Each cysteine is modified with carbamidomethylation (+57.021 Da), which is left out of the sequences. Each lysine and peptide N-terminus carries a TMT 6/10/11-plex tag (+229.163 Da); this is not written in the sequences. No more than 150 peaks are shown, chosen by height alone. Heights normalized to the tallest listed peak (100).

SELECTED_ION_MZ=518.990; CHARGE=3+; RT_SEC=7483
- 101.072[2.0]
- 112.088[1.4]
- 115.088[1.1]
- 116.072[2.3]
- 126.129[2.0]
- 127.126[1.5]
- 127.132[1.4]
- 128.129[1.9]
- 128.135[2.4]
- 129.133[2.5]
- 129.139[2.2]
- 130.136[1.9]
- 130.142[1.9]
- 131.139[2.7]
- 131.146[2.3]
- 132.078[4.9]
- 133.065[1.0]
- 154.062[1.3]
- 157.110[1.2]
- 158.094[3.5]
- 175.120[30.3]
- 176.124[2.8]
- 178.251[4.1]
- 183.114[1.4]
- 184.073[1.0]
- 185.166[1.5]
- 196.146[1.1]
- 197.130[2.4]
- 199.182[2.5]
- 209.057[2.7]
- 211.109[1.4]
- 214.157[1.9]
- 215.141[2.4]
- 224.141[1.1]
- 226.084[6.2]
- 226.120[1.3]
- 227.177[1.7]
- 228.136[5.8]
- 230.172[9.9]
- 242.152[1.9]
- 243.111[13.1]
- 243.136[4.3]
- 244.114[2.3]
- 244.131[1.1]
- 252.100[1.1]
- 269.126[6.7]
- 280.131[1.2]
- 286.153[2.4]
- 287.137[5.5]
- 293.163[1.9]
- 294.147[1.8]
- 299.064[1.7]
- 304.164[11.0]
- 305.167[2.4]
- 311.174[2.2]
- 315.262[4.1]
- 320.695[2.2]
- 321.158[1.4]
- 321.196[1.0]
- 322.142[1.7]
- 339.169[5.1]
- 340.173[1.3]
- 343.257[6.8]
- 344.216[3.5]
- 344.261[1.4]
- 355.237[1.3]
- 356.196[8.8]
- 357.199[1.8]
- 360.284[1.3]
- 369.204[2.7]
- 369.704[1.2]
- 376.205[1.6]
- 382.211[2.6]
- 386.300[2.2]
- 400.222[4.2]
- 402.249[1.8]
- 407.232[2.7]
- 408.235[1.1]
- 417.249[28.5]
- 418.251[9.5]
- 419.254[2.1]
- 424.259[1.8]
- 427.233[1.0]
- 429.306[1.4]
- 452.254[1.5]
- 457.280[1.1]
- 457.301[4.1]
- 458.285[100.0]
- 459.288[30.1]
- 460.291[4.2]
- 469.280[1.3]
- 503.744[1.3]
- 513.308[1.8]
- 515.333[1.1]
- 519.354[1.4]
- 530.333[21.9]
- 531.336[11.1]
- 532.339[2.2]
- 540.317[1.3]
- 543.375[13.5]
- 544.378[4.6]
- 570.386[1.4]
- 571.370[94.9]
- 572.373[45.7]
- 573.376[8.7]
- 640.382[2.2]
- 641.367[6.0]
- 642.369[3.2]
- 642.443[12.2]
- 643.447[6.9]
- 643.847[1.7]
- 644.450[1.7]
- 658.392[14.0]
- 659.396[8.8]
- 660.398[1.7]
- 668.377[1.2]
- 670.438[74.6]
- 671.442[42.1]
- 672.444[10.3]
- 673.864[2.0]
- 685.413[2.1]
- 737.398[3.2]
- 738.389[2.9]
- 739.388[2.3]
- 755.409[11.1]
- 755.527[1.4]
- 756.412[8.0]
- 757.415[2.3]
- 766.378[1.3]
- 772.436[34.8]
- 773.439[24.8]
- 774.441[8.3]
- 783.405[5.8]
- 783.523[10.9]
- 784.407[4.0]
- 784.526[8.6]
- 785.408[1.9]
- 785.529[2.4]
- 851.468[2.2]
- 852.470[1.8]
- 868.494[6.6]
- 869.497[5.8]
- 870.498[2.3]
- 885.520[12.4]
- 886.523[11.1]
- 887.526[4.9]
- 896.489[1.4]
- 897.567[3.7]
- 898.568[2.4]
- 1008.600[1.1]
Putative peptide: IDLVINQLLER (near certain)
Mods: only the fixed ones | Chemical formula: C67[13C]4H124N17[15N]O20 | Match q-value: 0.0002 | Measured neutral mass: 1553.948 Da | Order taken from the database: none
Interpreted peaks: [(175.120, "y1+"), (304.164, "y2+"), (417.249, "y3+"), (530.333, "y4+"), (658.392, "y5+"), (772.436, "y6+"), (885.520, "y7+"), (343.257, "b1+"), (458.285, "b2+"), (571.370, "b3+"), (670.438, "b4+"), (783.523, "b5+"), (897.567, "b6+"), (157.110, "y1-H2O+"), (158.094, "y1-NH3+"), (286.153, "y2-H2O+"), (287.137, "y2-NH3+"), (400.222, "y3-NH3+"), (640.382, "y5-H2O+"), (641.367, "y5-NH3+"), (320.695, "y5-H2O++"), (755.409, "y6-NH3+"), (868.494, "y7-NH3+"), (1008.600, "b7-NH3+"), (315.262, "a1+"), (543.375, "a3+"), (642.443, "a4+"), (755.527, "a5+"), (513.308, "precursor-NH3+++"), (199.182, "int. LL-CO"), (214.157, "int. QL-CO"), (215.141, "int. LE-CO"), (227.177, "int. LL"), (228.136, "int. IN"), (242.152, "int. QL"), (243.111, "int. NQ"), (243.136, "int. LE"), (355.237, "int. QLL"), (356.196, "int. INQ"), (469.280, "int. INQL"), (101.072, "immonium Q"), (112.088, "immonium R-NH3"), (230.172, "tag ion"), (126.129, "reporter"), (127.126, "reporter"), (127.132, "reporter"), (128.129, "reporter"), (128.135, "reporter"), (129.133, "reporter"), (129.139, "reporter"), (130.136, "reporter"), (130.142, "reporter"), (131.139, "reporter"), (131.146, "reporter"), (176.124, "y1+ isotope"), (244.114, "int. NQ isotope"), (305.167, "y2+ isotope"), (321.196, "y5-H2O++ isotope"), (344.261, "b1+ isotope"), (357.199, "int. INQ isotope"), (418.251, "y3+ isotope"), (419.254, "y3+ 2nd isotope"), (459.288, "b2+ isotope"), (460.291, "b2+ 2nd isotope"), (531.336, "y4+ isotope"), (532.339, "y4+ 2nd isotope"), (544.378, "a3+ isotope"), (572.373, "b3+ isotope"), (573.376, "b3+ 2nd isotope"), (642.369, "y5-NH3+ isotope"), (643.447, "a4+ isotope"), (644.450, "a4+ 2nd isotope"), (659.396, "y5+ isotope"), (660.398, "y5+ 2nd isotope"), (671.442, "b4+ isotope"), (672.444, "b4+ 2nd isotope"), (756.412, "y6-NH3+ isotope"), (757.415, "y6-NH3+ 2nd isotope"), (773.439, "y6+ isotope"), (774.441, "y6+ 2nd isotope"), (784.526, "b5+ isotope"), (785.529, "b5+ 2nd isotope"), (869.497, "y7-NH3+ isotope"), (870.498, "y7-NH3+ 2nd isotope"), (886.523, "y7+ isotope"), (887.526, "y7+ 2nd isotope"), (898.568, "b6+ isotope")]

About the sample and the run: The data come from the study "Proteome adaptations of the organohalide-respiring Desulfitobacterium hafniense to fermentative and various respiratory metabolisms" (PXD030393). The sample material stems from Desulfitobacterium hafniense DCB-2. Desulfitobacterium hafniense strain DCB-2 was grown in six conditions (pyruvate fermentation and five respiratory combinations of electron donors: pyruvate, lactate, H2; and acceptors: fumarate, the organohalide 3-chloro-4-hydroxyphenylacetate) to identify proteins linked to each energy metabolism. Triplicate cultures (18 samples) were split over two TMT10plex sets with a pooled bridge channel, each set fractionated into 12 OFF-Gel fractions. Recorded for this sample: strain: DCB-2; material: cells; extract: OFF-Gel peptide fraction; fraction: 01. The digestion used trypsin. Mass spectrometer: Orbitrap Fusion Lumos. Fragmentation method: HCD.